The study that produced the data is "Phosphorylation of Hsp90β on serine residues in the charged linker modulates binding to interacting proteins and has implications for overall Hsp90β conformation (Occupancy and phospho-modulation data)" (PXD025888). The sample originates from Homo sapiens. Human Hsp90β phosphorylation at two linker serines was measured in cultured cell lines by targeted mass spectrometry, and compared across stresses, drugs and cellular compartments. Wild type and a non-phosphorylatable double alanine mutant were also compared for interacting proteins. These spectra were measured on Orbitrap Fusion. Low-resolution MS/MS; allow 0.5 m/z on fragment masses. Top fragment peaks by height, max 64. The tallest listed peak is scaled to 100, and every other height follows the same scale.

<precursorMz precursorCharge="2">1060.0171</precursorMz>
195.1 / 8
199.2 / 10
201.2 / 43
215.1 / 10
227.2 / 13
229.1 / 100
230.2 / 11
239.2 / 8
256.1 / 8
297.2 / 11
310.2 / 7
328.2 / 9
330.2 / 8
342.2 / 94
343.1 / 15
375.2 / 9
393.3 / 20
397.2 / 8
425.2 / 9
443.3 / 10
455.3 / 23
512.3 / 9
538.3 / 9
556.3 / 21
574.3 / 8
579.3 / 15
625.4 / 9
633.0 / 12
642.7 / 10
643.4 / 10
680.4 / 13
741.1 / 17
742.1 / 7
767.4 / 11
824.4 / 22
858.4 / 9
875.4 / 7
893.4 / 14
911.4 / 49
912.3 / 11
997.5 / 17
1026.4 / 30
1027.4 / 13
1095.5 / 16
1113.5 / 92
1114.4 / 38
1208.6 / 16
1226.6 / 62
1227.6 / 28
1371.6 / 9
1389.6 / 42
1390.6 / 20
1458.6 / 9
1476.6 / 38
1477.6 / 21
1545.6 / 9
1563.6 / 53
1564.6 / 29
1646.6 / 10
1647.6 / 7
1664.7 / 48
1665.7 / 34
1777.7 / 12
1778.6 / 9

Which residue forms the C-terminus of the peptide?
Lysine, i.e. K.

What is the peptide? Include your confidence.
DLLLTSSYLSDSGSTGEHTK[+8.0142] (prob. 0.99)

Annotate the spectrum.
  256.1 y2+
  393.3 y3+
  579.3 y5+
  680.4 y6+
  767.4 y7+
  824.4 y8+
  911.4 y9+
  1026.4 y10+
  1113.5 y11+
  1226.6 y12+
  1389.6 y13+
  1476.6 y14+
  1563.6 y15+
  1664.7 y16+
  1777.7 y17+
  229.1 b2+
  342.2 b3+
  455.3 b4+
  556.3 b5+
  893.4 b8+
  1208.6 b11+
  239.2 y2-NH3+
  375.2 y3-H2O+
  1095.5 y11-H2O+
  1371.6 y13-H2O+
  1458.6 y14-H2O+
  1545.6 y15-H2O+
  1646.6 y16-H2O+
  538.3 b5-H2O+
  625.4 b6-H2O+
  875.4 b8-H2O+
  201.2 a2+
  912.3 y9+ 13C
  1027.4 y10+ 13C
  1114.4 y11+ 13C
  1227.6 y12+ 13C
  1390.6 y13+ 13C
  1477.6 y14+ 13C
  1564.6 y15+ 13C
  1665.7 y16+ 13C
  1778.6 y17+ 13C

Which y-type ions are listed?
y2, y3, y5, y6, y7, y8, y9, y10, y11, y12, y13, y14, y15, y16 and y17.

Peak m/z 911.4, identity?
The ion observed at m/z 911.4 is y9+. It represents the last 9 residues (SGSTGEHTK), charge 1+.

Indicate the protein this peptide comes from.
Amino acid transporter heavy chain SLC3A2 (SLC3A2, P08195), residues 397 to 416.